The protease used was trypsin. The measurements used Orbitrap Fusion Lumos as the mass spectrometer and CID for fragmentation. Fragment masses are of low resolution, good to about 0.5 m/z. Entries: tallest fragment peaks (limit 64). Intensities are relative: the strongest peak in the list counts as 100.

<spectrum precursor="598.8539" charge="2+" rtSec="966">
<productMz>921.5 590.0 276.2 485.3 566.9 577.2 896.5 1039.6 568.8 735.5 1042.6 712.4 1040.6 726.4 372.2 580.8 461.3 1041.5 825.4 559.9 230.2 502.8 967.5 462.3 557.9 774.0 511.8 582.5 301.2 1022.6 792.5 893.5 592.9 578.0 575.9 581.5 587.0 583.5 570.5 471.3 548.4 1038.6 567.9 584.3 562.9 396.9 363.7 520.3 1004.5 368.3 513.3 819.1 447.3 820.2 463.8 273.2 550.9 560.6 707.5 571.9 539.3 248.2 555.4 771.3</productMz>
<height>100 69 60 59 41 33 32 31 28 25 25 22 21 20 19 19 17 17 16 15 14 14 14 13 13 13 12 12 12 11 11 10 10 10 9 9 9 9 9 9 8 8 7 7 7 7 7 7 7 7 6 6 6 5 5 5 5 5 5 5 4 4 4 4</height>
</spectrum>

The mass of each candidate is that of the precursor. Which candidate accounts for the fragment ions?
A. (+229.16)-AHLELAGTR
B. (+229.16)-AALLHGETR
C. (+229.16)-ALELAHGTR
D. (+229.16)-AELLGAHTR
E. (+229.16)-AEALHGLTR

It's B: (+229.16)-AALLHGETR.

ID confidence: 0.99
Fragment assignments:
| m/z | ion |
|---|---|
| 276.2 | y(2) |
| 712.4 | y(6) |
| 825.4 | y(7) |
| 896.5 | y(8) |
| 301.2 | b(1) |
| 372.2 | b(2) |
| 485.3 | b(3) |
| 735.5 | b(5) |
| 368.3 | b(5)++ |
| 792.5 | b(6) |
| 921.5 | b(7) |
| 461.3 | b(7)++ |
| 1022.6 | b(8) |
| 511.8 | b(8)++ |
| 1004.5 | b(8)-H2O |
| 273.2 | a(1) |
| 707.5 | a(5) |
| 893.5 | a(7) |
| 590.0 | parent-H2O++ |